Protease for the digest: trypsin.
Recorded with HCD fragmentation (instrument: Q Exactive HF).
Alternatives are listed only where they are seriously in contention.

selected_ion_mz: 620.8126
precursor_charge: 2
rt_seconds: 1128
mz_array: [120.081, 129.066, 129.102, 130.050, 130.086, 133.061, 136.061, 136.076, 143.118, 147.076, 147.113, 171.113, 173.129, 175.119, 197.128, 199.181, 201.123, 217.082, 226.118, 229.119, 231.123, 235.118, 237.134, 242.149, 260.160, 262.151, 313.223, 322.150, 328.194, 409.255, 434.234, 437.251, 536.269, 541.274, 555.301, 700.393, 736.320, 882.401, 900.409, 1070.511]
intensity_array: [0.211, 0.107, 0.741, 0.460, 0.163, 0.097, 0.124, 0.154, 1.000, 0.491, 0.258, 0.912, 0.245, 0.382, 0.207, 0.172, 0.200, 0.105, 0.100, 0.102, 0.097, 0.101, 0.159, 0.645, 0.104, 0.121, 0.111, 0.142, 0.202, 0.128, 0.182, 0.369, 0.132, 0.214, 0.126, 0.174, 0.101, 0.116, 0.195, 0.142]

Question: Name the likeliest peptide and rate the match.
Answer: VAAVETEHGSIQ
Estimated confidence: 0.99
Next best: nothing close

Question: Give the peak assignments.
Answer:
- 129.066: y1-H2O
- 130.050: y1-NH3
- 143.118: a2
- 147.076: y1
- 171.113: b2
- 173.129: internal-SI-CO
- 201.123: internal-SI
- 229.119: internal-VE
- 242.149: b3
- 260.160: y2
- 541.274: y5
- 882.401: y8-H2O
- 900.409: y8
- 1070.511: y10

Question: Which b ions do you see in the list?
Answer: b2 and b3.